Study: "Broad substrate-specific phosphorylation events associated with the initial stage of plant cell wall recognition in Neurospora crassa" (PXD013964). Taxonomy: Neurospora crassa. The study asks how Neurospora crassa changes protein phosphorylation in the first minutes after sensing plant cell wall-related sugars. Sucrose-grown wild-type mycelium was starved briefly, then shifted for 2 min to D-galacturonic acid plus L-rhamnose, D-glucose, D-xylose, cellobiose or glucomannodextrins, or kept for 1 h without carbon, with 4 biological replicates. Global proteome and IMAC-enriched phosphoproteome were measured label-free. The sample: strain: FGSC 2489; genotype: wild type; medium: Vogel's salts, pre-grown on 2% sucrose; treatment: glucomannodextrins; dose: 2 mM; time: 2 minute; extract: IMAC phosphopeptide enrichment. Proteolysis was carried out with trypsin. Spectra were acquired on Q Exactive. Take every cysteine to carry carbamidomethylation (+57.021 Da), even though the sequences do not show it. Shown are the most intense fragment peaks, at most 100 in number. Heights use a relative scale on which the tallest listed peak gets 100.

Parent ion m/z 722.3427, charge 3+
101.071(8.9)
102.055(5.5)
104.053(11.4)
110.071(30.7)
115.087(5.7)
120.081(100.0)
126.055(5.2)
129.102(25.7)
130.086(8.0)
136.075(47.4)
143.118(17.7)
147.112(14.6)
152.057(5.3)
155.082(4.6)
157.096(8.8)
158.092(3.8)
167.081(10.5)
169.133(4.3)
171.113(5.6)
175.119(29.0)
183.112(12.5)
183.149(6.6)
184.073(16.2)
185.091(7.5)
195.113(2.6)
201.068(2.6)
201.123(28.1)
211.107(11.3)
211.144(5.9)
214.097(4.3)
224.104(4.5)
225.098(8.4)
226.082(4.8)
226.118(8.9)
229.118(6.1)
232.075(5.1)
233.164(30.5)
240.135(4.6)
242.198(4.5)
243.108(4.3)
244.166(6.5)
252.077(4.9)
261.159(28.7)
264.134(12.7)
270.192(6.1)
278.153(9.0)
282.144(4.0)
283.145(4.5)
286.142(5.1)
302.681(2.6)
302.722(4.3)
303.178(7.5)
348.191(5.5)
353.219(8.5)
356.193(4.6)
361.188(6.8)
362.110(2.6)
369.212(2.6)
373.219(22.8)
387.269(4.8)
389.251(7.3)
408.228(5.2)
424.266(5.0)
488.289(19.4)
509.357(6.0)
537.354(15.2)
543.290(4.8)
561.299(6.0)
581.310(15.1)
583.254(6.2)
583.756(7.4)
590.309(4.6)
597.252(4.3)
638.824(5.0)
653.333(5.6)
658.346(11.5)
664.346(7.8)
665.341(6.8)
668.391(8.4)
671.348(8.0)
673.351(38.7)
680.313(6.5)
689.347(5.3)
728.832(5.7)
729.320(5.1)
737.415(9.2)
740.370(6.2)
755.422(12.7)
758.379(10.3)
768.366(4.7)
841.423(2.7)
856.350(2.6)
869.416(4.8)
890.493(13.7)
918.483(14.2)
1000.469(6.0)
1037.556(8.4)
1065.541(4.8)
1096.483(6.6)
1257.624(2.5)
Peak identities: [(147.112, "y1"), (278.153, "y2"), (488.289, "y4"), (740.370, "y6"), (841.423, "y7"), (768.366, "y13²⁺"), (229.118, "b2"), (286.142, "b3"), (129.102, "y1-H2O"), (130.086, "y1-NH3"), (211.107, "b2-H2O"), (102.055, "a1"), (201.123, "a2"), (104.053, "imm. M"), (110.071, "imm. H"), (120.081, "imm. F")]
Top candidate: EVGIACLS[Phospho]PGFITHDPLMK (0.90)
Calculated mass: 2164.0098 Da
Precursor error: -1.6 ppm
Intensity explained: 28%
Cleavages seen: 8 of 18
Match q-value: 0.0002
From protein: Uncharacterized protein (NCU00420, U9WH02)
Organism: Neurospora crassa
Order not fixed by the main ion series: E1-V2, I4-C6, L7-I12, H14-D15, P16-L17